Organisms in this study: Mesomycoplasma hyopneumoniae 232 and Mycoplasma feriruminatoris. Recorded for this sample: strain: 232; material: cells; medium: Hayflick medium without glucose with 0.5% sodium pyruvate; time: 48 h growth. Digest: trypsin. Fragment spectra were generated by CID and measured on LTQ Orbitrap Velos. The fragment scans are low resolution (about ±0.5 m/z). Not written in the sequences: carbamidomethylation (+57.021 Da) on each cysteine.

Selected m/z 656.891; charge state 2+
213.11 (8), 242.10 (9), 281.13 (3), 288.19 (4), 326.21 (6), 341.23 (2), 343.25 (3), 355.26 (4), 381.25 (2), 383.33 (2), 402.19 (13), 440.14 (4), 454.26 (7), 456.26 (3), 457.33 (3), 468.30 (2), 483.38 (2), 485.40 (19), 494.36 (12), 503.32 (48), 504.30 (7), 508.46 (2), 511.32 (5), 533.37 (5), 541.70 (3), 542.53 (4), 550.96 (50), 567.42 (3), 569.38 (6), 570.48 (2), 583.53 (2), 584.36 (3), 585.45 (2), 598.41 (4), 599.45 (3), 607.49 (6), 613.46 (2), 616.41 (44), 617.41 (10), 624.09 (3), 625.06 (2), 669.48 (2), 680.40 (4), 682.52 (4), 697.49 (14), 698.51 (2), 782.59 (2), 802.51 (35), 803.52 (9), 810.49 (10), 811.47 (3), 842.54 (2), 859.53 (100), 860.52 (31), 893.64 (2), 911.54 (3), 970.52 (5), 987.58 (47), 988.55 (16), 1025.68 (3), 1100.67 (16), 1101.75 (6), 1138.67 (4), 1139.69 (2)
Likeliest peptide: VLIQGWITNIR
Assignment confidence: 99%
Modifications: none; Chemical formula: C61H101N17O15; Monoisotopic mass: 1311.7663 Da; Share of listed intensity explained: 86%; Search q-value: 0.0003; From protein: Asparagine--tRNA ligase (asnS, Q600N9); Organism: Mesomycoplasma hyopneumoniae; Observed mass: 1311.767 Da; Order not shown by the fragments: none
Identified fragments: 288.19 y2, 402.19 y3, 503.32 y4, 616.41 y5, 802.51 y6, 859.53 y7, 987.58 y8, 1100.67 y9, 550.96 y9++, 607.49 y10++, 213.11 b2, 326.21 b3, 454.26 b4, 511.32 b5, 697.49 b6, 810.49 b7, 911.54 b8, 1025.68 b9, 1138.67 b10, 970.52 y8-NH3, 680.40 b6-NH3, 893.64 b8-H2O, 669.48 a6, 782.59 a7, 485.40 y4-H2O or y8-H2O++, 494.36 b5-NH3 or y8++, 504.30 y4 13C, 617.41 y5 13C, 698.51 b6 13C, 803.52 y6 13C, 811.47 b7 13C, 860.52 y7 13C, 988.55 y8 13C, 1101.75 y9 13C, 1139.69 b10 13C